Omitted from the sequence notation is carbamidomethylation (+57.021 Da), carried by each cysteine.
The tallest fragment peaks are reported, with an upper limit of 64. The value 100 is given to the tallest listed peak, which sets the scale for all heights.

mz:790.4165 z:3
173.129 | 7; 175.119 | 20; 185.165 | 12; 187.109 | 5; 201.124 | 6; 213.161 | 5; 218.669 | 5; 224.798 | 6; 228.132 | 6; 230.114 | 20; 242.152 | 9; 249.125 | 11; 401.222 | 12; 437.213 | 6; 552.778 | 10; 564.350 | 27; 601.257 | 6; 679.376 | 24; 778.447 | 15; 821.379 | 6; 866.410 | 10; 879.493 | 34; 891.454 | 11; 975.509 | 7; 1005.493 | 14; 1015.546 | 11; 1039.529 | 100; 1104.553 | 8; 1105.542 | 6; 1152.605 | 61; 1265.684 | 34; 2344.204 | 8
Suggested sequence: TQTGSTTTINVIICTVDYLLR
Confidence in the match: high, 99%
Formula: C102H173N27O35S | Monoisotopic mass: 2368.2308 Da | Share of listed intensity explained: 77% | Bonds covered: 11 of 20 | Precursor neutral mass: 2368.228 Da | Order taken from the database: T1-Q2, T3-I9, Y18-L20
Identified fragments:
| m/z | ion |
|---|---|
| 173.13 | internal TV-CO |
| 175.12 | y1 |
| 185.17 | internal VI-CO |
| 201.12 | internal TV |
| 213.16 | internal VI |
| 228.13 | internal IN |
| 230.11 | b2 |
| 564.35 | y4 |
| 679.38 | y5 |
| 778.45 | y6 |
| 879.49 | y7 |
| 891.45 | b9 |
| 1005.49 | b10 |
| 1039.53 | y8 |
| 1104.55 | b11 |
| 1152.61 | y9 |
| 1265.68 | y10 |

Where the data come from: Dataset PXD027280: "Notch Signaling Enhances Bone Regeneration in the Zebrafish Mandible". The biological source of the sample is Danio rerio. The sample: material: regenerating mandible tissue. The sample was digested using trypsin. The experiment used Q Exactive HF as its mass spectrometer. Where isotope peaks gave a fragment's charge, it was converted to its singly charged m/z.